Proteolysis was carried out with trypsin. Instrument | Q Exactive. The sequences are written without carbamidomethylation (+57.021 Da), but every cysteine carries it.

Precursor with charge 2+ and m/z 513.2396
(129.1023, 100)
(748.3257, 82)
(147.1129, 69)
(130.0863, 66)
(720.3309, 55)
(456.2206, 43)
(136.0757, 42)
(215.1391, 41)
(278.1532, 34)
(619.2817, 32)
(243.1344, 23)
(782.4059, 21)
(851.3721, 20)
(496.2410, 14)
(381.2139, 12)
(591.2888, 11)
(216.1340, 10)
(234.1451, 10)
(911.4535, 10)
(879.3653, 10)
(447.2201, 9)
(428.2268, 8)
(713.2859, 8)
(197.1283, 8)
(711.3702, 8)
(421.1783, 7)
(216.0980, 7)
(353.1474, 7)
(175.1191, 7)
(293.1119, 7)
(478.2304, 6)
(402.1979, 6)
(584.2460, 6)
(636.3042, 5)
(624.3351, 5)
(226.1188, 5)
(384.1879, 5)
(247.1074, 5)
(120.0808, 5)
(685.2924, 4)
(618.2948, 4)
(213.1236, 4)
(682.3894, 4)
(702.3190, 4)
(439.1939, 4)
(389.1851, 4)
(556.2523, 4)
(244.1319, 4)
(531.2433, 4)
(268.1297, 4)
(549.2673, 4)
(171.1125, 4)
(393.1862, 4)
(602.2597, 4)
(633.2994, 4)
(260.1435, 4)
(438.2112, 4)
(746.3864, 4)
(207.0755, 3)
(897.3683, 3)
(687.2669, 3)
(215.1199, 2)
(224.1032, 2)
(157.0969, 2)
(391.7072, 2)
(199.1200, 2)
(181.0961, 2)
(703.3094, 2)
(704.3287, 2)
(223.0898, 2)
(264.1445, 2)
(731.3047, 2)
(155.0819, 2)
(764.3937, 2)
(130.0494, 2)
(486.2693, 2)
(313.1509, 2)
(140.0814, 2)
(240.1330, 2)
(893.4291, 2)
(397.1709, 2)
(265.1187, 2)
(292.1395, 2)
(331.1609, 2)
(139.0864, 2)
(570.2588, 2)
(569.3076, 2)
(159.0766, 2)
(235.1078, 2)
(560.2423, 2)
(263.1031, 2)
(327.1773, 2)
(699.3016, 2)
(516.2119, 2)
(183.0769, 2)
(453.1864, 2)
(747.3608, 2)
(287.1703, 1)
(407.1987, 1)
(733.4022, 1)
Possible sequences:
1. (+42.01)-RQEYEMK: 85%
Modifications: acetylation on the N-terminus
Elemental formula: C43H68N12O15S
Calculated mass: 1024.4648 Da
Matched intensity: 62%
Measured neutral mass: 1024.465 Da
Ions assigned:
147.11 → y1
278.15 → y2
407.20 → y3
570.26 → y4
699.30 → y5
199.12 → b1
327.18 → b2
456.22 → b3
619.28 → b4
748.33 → b5
879.37 → b6
129.10 → y1-H2O
130.09 → y1-NH3
260.14 → y2-H2O
389.19 → y3-H2O
438.21 → b3-H2O
439.19 → b3-NH3
602.26 → b4-NH3
731.30 → b5-NH3
428.23 → a3
591.29 → a4
720.33 → a5
851.37 → a6
265.12 → EY-CO internal
293.11 → EY internal
136.08 → immonium Y